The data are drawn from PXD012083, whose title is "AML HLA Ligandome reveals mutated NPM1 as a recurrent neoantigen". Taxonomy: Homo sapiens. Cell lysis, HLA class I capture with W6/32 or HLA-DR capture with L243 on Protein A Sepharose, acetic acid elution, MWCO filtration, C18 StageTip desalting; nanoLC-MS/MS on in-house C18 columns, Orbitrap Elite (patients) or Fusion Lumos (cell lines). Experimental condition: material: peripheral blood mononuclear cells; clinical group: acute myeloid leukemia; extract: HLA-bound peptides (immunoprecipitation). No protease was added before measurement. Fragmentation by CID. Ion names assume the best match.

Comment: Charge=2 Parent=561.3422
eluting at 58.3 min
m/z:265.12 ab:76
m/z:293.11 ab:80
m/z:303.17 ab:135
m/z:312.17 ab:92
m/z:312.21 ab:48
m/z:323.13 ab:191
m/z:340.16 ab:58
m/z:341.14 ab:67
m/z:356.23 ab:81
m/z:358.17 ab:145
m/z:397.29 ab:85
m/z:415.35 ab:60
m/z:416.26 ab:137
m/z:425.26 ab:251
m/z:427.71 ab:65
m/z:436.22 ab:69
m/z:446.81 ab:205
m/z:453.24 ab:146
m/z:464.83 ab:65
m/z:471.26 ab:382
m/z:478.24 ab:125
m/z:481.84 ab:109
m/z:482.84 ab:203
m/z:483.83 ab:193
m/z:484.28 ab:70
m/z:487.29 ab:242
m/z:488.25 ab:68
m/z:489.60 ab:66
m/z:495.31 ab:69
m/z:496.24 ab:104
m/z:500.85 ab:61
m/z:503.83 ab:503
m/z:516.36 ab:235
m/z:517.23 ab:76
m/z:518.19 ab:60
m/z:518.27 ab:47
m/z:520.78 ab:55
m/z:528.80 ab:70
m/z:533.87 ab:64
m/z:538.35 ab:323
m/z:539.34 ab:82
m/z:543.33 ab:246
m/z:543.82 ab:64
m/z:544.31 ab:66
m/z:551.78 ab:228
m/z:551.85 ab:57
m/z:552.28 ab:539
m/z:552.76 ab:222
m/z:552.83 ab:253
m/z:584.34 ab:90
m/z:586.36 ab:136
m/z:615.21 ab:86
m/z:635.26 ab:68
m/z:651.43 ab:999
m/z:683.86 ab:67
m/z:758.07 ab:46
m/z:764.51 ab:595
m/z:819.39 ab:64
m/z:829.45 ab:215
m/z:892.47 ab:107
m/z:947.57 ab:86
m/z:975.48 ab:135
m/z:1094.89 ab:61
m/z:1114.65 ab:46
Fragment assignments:
m/z 651.43: y5
m/z 764.51: y6
m/z 503.83: y8++
m/z 471.26: b4
m/z 538.35: y4
m/z 552.83: precursor-NH3++
m/z 425.26: y3
m/z 446.81: y7++
m/z 453.24: b4-H2O
m/z 358.17: b3
m/z 312.17: y2
m/z 584.34: b5
m/z 947.57: b8
m/z 356.23: int. NKI
m/z 495.31: y8-NH3++
m/z 341.14: b3-NH3
m/z 340.16: b3-H2O
Rank 1: DNKIIIIHR
Assignment confidence: 99%
Calculated mass: 1120.6717 Da
Precursor mass error: -1.6 ppm
Matched intensity: 45%
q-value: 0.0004
From protein: WD repeat-containing protein 75 (WDR75, Q8IWA0)
Residues: 311-319
Protein's organism: Homo sapiens
Precursor neutral mass: 1120.670 Da